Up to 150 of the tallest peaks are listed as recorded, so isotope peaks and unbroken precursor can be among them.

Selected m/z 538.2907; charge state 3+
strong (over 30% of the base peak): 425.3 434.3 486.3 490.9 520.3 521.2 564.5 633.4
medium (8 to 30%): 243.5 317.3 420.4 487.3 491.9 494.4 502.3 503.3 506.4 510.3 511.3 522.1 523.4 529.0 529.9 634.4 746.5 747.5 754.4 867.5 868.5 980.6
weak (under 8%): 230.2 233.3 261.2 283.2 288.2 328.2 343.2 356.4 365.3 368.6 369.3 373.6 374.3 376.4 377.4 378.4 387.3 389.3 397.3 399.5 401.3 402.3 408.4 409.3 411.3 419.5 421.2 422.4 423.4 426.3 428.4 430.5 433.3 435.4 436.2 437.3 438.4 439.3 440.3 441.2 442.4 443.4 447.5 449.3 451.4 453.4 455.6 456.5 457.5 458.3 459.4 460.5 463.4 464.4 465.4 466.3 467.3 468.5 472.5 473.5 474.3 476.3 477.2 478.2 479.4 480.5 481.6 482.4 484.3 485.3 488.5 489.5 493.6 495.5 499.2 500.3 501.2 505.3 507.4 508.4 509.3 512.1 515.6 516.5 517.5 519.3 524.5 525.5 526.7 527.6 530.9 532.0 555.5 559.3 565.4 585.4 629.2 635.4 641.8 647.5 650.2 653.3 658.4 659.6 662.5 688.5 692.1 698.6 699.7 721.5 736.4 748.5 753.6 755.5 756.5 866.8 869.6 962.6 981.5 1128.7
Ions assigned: 389.3 (y3 +VDR) | 486.3 (y4 +P) | 633.4 (y5 +F) | 317.3 (y5++) | 746.5 (y6 +L) | 653.3 (b3 +[+229.1629]-M[+15.9949]FE) | 754.4 (b4 +T) | 867.5 (b5 +I) | 434.3 (b5++) | 980.6 (b6 +L) | 490.9 (b6++) | 564.5 (b7++ +F) | 425.3 (b5-H2O++) | 487.3 (y4 iso1) | 634.4 (y5 iso1) | 747.5 (y6 iso1) | 755.5 (b4 iso1) | 868.5 (b5 iso1) | 981.5 (b6 iso1)
ID: [+229.1629]-M[+15.9949]FETILFPVDR (99%)
Modifications: a TMT 6/10/11-plex tag on the N-terminus and oxidation on M1 | Theoretical neutral mass: 1611.8534 Da | Precursor error: -1.9 ppm | Species: Synechococcus elongatus | Stretches of unproven order: M1-E3, V9-R11

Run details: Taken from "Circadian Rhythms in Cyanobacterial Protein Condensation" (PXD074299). Sample source (organism): Synechococcus elongatus PCC 7942 = FACHB-805. Sample details: strain: PCC 7942; time: dawn; extract: soluble supernatant fraction. Cleavage enzyme: trypsin. Which instrument and fragmentation? Orbitrap Fusion Lumos and CID. Expect fragment mass errors of up to 0.5 m/z.